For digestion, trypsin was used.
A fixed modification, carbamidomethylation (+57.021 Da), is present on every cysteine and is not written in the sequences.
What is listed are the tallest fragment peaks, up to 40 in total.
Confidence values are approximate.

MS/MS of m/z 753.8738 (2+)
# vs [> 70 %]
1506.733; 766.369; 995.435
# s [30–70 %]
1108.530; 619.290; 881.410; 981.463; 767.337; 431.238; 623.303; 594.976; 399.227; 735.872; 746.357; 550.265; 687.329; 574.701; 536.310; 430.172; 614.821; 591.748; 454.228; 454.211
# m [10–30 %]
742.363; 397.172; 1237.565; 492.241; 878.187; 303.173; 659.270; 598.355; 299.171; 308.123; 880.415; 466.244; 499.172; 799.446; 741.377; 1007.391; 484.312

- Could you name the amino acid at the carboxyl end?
  That is arginine (R).

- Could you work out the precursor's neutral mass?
  Multiplying (m/z − 1.00728) by 2 gives a neutral mass of 1505.733 Da.

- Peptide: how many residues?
  13 residues long.

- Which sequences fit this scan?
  {"VGLELNDFGMQQR": "near certain"}

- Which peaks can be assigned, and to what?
  precursor: 1506.73
y6: 766.37
y8: 995.44
y9: 1108.53
y5: 619.29
y7: 881.41
y3: 431.24
b4: 399.23
y10: 1237.57
y2: 303.17
b7: 741.38

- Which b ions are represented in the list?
  b4 and b7.

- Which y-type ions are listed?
  y2, y3, y5, y6, y7, y8, y9 and y10.